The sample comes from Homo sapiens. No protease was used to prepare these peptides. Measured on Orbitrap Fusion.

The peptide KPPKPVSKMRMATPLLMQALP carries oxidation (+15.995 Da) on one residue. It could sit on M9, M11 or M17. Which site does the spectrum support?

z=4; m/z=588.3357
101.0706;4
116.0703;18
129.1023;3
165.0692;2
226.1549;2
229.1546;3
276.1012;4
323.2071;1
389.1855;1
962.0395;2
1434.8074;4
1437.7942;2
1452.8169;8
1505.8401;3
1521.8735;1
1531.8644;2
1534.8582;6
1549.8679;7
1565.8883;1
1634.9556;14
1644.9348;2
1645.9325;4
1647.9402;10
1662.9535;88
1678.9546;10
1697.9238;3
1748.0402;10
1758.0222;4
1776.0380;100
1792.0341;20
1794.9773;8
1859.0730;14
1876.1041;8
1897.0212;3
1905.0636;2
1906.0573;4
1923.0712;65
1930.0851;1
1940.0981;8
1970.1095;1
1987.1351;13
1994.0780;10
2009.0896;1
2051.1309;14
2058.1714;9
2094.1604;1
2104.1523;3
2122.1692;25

Putting the modification on M17 matches b13 at 1452.8169, b15 at 1662.9535 and b16 at 1776.0380; putting it on M11 does not. Compatible with b13 at 1452.8169, b15 at 1662.9535 and b16 at 1776.0380: M17. Not compatible: M9. The modified site is M17, giving KPPKPVSKMRMATPLLM[Oxidation]QALP.

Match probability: 95%
Assignments: 101.07: immonium Q | 116.07: y1 | 226.15: b2 | 229.15: y2 | 276.10: int. M[Oxidation]Q | 323.21: b3 | 389.19: int. LM[Oxidation]Q | 962.04: b17++ | 1434.81: b13-H2O | 1452.82: b13 | 1521.87: a14 | 1531.86: b14-H2O | 1549.87: b14 | 1634.96: a15 | 1644.93: b15-H2O | 1645.93: b15-NH3 | 1662.95: b15 | 1748.04: a16 | 1758.02: b16-H2O | 1776.04: b16 | 1859.07: b17-CH4SO | 1905.06: b17-H2O | 1906.06: b17-NH3 | 1923.07: b17 | 1987.14: b18-CH4SO | 2051.13: b18 | 2058.17: b19-CH4SO | 2094.16: a19 | 2104.15: b19-H2O | 2122.17: b19